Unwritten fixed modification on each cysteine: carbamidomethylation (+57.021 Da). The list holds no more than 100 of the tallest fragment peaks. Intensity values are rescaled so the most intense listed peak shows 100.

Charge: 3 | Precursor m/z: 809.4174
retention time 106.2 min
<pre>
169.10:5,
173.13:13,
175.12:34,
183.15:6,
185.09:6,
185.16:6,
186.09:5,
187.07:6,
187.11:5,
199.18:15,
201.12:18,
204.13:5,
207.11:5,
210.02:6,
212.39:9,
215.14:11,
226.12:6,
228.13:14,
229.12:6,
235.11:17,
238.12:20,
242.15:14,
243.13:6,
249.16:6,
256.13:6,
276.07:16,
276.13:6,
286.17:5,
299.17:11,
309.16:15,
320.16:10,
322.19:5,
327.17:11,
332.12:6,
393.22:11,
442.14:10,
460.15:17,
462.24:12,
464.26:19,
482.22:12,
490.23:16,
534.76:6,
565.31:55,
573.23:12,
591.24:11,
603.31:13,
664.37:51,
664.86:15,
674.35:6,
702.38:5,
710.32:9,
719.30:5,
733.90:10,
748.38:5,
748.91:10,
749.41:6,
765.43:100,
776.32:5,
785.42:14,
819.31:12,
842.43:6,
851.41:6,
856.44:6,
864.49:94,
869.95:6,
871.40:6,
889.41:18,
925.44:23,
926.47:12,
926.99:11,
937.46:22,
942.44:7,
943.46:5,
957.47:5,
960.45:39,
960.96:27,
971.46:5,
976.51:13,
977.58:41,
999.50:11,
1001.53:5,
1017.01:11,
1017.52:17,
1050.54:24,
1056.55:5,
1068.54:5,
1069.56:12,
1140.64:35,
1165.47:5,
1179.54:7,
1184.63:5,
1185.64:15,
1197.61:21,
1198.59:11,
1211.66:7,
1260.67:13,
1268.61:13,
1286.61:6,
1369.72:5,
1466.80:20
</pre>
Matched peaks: {"175.12": "y(1)", "322.19": "y(2)", "393.22": "y(3)", "464.26": "y(4)", "565.31": "y(5)", "664.37": "y(6)", "765.43": "y(7)", "864.49": "y(8)", "977.58": "y(9)", "1140.64": "y(10)", "1466.80": "y(14)", "733.90": "y(14)++", "276.07": "b(2)", "591.24": "b(5)", "719.30": "b(6)", "776.32": "b(7)", "889.41": "b(8)", "960.45": "b(9)", "1286.61": "b(13)", "460.15": "b(4)-H2O", "573.23": "b(5)-H2O", "871.40": "b(8)-H2O", "942.44": "b(9)-H2O", "169.10": "internal AP", "173.13": "internal VT-CO", "186.09": "internal QG", "201.12": "internal VT", "207.11": "internal AY-CO", "215.14": "internal TL", "226.12": "internal APG", "235.11": "internal AY", "238.12": "internal PGT-H2O", "242.15": "internal LQ", "256.13": "internal PGT", "299.17": "internal LQG", "327.17": "internal APGT", "490.23": "internal PGTAY", "603.31": "internal PGTAYL"}
Possible identities:
1. N[Deamidated]CTTLQGLAPGTAYLVTVTAAFR, 99%
Modified residues: deamidation on N1 | Formula: C107H172N28O34S | Cleavages seen: 16 of 22 | From protein: von Willebrand factor A domain-containing protein 1 (VWA1, Q6PCB0) | Protein positions: 386-408 | Organism: Homo sapiens | Measured neutral mass: 2425.230 Da | Stretches of unproven order: N1-C2, T3-L5, P10-A13

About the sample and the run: Organism: Homo sapiens. Proteolysis was carried out with trypsin. How were the ions fragmented? By HCD.